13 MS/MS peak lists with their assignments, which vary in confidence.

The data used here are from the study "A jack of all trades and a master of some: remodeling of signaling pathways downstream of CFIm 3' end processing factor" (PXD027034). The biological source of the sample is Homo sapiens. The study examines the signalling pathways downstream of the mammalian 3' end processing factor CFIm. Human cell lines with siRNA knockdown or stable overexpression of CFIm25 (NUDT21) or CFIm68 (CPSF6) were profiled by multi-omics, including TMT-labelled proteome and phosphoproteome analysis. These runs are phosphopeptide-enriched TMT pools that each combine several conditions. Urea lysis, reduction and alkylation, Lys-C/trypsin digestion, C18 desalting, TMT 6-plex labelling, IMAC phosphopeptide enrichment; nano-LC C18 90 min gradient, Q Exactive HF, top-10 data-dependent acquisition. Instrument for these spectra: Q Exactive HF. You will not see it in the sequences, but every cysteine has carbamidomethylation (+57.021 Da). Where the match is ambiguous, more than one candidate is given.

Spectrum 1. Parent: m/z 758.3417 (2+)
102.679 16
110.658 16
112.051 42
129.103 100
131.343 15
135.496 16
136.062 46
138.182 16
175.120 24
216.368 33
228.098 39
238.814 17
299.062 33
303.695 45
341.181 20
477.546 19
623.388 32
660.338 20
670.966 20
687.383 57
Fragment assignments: no ion series assigned
Ranked matches: unassigned
Neutral mass: 1514.669 Da

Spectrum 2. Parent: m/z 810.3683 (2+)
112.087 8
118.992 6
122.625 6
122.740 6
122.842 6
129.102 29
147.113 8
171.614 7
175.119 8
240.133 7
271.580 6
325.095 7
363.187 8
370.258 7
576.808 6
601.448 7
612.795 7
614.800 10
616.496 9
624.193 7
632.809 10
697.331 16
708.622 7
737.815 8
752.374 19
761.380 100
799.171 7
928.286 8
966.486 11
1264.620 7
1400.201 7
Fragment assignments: no ion series assigned
Ranked matches: unassigned
Neutral mass: 1618.722 Da

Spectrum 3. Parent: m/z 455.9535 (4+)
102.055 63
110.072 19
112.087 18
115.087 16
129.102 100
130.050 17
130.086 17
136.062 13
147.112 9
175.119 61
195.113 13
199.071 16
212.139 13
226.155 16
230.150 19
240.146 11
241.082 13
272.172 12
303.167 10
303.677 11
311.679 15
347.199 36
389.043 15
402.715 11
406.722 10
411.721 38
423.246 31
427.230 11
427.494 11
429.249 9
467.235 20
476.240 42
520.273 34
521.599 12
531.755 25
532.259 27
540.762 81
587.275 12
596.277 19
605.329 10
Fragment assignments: 175.119 [y(1)], 311.679 [y(5)^2+], 347.199 [y(6)^2+], 411.721 [y(7)^2+], 476.240 [y(8)^2+], 540.762 [y(9)^2+], 230.150 [b(2)], 605.329 [y(5)-17], 303.167 [y(5)-17^2+], 402.715 [y(7)-18^2+], 467.235 [y(8)-18^2+], 531.755 [y(9)-18^2+], 596.277 [y(10)-18^2+], 212.139 [b(2)-18], 427.230 [b(4)-98], 102.055 [immonium E], 110.072 [immonium H], 112.087 [immonium R-17], 532.259 [y(9)-18^2+ M+1]
Ranked matches:
- KTS[Phospho]QSEEEEAPRGHR, probability 65%
- KTSQS[Phospho]EEEEAPRGHR, probability 25%
- KT[Phospho]SQSEEEEAPRGHR, probability 10%
Positional isomers that this scan does not fully resolve.
Neutral mass: 1819.785 Da

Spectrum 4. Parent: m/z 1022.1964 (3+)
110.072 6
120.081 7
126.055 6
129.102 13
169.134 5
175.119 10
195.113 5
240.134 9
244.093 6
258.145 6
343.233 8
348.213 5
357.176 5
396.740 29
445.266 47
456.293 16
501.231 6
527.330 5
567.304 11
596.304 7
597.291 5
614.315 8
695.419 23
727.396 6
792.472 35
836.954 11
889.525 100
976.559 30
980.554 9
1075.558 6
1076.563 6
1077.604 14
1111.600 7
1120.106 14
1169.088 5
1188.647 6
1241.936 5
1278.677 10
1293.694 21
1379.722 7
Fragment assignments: no ion series assigned
Ranked matches: no peptide assigned
Neutral mass: 3063.567 Da

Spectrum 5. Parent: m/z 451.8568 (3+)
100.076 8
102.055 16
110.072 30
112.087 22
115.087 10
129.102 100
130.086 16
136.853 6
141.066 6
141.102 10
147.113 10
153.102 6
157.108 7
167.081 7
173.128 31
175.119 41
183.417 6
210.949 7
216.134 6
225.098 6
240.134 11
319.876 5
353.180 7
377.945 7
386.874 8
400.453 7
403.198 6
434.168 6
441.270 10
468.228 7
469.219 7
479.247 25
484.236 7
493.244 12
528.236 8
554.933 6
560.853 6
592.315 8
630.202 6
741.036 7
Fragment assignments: no ion series assigned
Ranked matches: no peptide assigned
Neutral mass: 1352.549 Da

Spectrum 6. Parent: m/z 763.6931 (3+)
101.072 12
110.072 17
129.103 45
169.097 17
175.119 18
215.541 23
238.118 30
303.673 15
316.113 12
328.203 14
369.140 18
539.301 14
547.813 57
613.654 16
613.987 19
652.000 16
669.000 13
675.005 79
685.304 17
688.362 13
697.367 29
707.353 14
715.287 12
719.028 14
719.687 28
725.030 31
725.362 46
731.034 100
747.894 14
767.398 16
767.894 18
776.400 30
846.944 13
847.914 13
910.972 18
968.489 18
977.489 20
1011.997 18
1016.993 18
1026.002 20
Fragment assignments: no ion series assigned
Ranked matches: no peptide assigned
Neutral mass: 2288.057 Da

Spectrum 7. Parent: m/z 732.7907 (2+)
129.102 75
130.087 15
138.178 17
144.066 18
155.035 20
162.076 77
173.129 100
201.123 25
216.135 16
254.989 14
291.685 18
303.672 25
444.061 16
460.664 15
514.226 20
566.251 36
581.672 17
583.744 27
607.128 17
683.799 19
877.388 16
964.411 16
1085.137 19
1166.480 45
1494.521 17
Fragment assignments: no ion series assigned
Ranked matches: unknown
Neutral mass: 1463.567 Da

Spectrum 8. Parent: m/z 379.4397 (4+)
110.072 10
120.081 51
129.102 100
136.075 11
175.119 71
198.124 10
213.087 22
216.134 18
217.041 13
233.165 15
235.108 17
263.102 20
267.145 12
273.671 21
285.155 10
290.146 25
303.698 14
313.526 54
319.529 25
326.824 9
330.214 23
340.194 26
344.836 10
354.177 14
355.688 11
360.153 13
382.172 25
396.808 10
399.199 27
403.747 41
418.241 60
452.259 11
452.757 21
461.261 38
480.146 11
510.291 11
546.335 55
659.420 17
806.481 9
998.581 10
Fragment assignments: 175.119 [y(1)], 290.146 [y(2)], 418.241 [y(3)], 546.335 [y(4)], 273.671 [y(4)^2+], 659.420 [y(5)], 330.214 [y(5)^2+], 806.481 [y(6)], 403.747 [y(6)^2+], 461.261 [y(7)^2+], 340.194 [y(8)^3+], 216.134 [b(2)], 452.259 [y(7)-18^2+], 198.124 [b(2)-18], 285.155 [b(3)-98], 399.199 [b(4)-98], 480.146 [b(4)-17], 213.087 [PD internal], 235.108 [DF-28 internal], 263.102 [DF internal], 360.153 [PDF internal], 120.081 [immonium F]
Ranked matches:
- SKS[Phospho]NPDFLKKDR, probability 70%
- S[Phospho]KSNPDFLKKDR, probability 30%
Positional isomers that this scan does not fully resolve.
Neutral mass: 1513.730 Da

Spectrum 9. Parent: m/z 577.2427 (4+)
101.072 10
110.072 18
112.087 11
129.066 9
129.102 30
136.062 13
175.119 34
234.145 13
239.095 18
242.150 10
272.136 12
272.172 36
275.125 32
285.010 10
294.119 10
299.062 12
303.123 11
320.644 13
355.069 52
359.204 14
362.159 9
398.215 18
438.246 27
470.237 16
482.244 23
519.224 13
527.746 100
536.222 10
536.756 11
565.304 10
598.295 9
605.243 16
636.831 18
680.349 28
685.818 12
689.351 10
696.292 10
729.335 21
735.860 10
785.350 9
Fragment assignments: no ion series assigned
Ranked matches: no reliable match
Neutral mass: 2304.942 Da

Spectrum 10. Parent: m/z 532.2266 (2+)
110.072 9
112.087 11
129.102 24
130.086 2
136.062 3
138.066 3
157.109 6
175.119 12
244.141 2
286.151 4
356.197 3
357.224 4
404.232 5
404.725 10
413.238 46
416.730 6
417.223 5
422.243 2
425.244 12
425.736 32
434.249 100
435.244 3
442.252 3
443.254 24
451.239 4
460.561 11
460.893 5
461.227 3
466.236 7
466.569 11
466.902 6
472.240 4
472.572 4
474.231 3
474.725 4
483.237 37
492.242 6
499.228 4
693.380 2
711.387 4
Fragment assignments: no ion series assigned
Ranked matches: none found
Neutral mass: 1062.439 Da

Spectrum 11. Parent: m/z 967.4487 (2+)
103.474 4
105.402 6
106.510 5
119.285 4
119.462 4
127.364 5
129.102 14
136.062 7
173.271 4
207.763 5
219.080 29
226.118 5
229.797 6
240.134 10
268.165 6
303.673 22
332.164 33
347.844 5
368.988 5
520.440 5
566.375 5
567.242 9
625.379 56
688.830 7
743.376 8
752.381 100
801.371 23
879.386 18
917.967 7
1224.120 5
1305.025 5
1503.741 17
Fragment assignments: no ion series assigned
Ranked matches: no confident match
Neutral mass: 1932.883 Da

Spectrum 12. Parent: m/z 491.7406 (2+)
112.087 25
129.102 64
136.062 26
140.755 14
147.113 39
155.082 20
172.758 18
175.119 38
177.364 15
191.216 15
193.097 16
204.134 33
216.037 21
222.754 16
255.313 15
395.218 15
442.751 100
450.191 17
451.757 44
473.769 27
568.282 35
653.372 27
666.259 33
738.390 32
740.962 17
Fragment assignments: no ion series assigned
Ranked matches: unknown
Neutral mass: 981.467 Da

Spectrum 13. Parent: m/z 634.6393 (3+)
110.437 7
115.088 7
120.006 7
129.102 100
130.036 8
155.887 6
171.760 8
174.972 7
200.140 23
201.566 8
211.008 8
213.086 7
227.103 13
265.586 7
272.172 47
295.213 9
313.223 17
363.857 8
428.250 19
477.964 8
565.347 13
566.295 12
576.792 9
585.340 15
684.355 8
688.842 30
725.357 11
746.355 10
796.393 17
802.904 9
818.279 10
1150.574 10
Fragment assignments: no ion series assigned
Ranked matches: no reliable match
Neutral mass: 1900.896 Da